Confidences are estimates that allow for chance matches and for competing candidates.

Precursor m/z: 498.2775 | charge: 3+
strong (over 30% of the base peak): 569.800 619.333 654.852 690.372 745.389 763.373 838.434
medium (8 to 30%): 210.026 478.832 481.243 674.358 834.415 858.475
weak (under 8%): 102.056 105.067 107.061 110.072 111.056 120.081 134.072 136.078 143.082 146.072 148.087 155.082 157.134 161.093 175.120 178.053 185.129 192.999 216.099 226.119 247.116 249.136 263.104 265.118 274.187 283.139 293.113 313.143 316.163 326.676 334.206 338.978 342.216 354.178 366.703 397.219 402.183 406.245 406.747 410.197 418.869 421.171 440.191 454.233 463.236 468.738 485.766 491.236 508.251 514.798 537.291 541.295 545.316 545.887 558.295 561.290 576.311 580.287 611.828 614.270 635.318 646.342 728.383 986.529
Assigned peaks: {"175.120": "y1 +R", "274.187": "y2 +V", "491.236": "y4 +C(cam)G", "838.434": "y7 +PIH", "541.295": "y9²⁺ +SR", "569.800": "y10²⁺ +G", "619.333": "y11²⁺ +V", "654.852": "y12²⁺ +A", "690.372": "y13²⁺ +A", "185.129": "b2 +IA", "561.290": "y10-NH3²⁺", "646.342": "y12-NH3²⁺", "157.134": "a2", "143.082": "int AA", "110.072": "imm. H"}
First choice: IAAVGSRPIHC(cam)GVR - 99%
Modified residues: carbamidomethylation on C11 | Calculated monoisotopic mass: 1491.8093 Da | Mass error: +1.0 ppm | Intensity explained: 54% | Backbone bonds with an ion: 9 of 13 | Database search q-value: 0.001 | Measured neutral mass: 1491.811 Da | Order taken from the database: S6-R7, P8-H10, C11-G12

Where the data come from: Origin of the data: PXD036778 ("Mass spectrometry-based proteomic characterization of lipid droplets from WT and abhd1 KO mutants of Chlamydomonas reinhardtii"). The biological material was derived from Chlamydomonas reinhardtii. Lipid droplets isolated by sucrose gradient flotation from French-press lysed N-starved cells, detergent and salt washed, trypsin digested, nanoLC-MS/MS on Q Exactive HF, label-free. Sample conditions: material: isolated lipid droplets; treatment: nitrogen starvation; genotype: abhd1-2 knockout. Cleaved with trypsin. Source instrument: Q Exactive HF.